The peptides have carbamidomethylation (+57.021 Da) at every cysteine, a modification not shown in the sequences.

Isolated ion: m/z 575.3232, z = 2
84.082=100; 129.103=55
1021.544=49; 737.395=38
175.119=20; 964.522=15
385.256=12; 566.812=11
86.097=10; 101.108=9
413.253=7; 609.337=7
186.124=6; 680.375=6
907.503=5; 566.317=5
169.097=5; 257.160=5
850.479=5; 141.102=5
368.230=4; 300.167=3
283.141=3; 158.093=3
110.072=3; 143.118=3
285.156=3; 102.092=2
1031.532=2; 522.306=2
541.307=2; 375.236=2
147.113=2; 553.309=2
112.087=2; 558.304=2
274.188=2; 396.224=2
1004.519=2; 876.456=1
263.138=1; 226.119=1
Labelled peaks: y1 (175.119) | y2 (274.188) | y3 (375.236) | y4 (522.306) | y5 (609.337) | y6 (680.375) | y7 (737.395) | y8 (850.479) | y9 (907.503) | y10 (964.522) | y11 (1021.544) | b2 (186.124) | b4 (300.167) | b5 (413.253) | b7 (541.307) | b10 (876.456) | y1-NH3 (158.093) | y2-NH3 (257.160) | y11-NH3 (1004.519) | b2-NH3 (169.097) | b3-NH3 (226.119) | b4-NH3 (283.141) | b5-NH3 (396.224) | a1 (101.108) | a5 (385.256) | prec-H2O++ (566.317) | prec-NH3++ (566.812) | internal GGGI (285.156) | immonium K-NH3 (84.082) | immonium L/I (86.097) | immonium R-NH3 (112.087)
Best match: KGGGIGASFTVR [0.99]
Theoretical neutral mass: 1148.6302 Da
Backbone bonds with an ion: 11 of 11
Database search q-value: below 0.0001
Protein: Large ribosomal subunit protein bL19 (rplS, A1B8V6)
Protein positions: 53-64
Protein's organism: Paracoccus denitrificans
Stretches of unproven order: none

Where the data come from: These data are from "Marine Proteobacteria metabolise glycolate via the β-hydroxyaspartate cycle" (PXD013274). Organism of origin: Paracoccus denitrificans PD1222. Sample details: strain: PD1222; material: cells; time: mid-exponential phase; extract: SDS lysate, tryptic peptides (SP3). The peptides come from proteins digested with trypsin. The mass spectrometer was Q Exactive.